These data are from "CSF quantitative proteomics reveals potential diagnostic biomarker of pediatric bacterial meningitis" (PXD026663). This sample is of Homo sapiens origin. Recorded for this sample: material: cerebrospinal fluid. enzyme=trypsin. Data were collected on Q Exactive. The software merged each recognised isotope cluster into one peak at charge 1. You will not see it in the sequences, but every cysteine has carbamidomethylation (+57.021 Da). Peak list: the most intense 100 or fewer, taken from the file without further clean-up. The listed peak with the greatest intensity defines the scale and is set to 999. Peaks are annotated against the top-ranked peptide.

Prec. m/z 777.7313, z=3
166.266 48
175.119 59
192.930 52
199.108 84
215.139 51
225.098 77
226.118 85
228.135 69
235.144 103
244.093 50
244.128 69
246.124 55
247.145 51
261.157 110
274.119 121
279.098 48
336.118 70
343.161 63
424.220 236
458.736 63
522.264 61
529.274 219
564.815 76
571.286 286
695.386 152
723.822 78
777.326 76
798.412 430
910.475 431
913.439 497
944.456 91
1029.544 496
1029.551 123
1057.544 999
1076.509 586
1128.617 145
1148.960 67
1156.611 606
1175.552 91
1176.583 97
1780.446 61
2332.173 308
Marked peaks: [(1057.54, "b_10"), (1156.61, "b_11"), (1076.51, "y_9"), (913.44, "y_8"), (910.48, "b_9"), (798.41, "y_7"), (571.29, "y_4"), (424.22, "y_3"), (529.27, "b_10^2"), (695.39, "b_6"), (1128.62, "a_11"), (1029.55, "a_10"), (261.16, "y_2"), (336.12, "internal YDG"), (244.13, "y_2-NH3"), (228.14, "internal GAV"), (343.16, "internal DGAV"), (247.15, "internal FV"), (244.09, "internal DGA"), (279.10, "internal YD")]
ID: LPNRVDGTGFVVYDGAVFYNK
Match confidence: confident
Close rivals: none in contention
Modified residues: none
Formula: C108H159N27O31
Error: +1.1 ppm
Explained intensity: 70%
Protein match: Adhesion G protein-coupled receptor L1 (ADGRL1, O94910)
Position in protein: 207-227
Species: Homo sapiens
Order taken from the database: L1-D6, G7-G9, G15-V17, N20-K21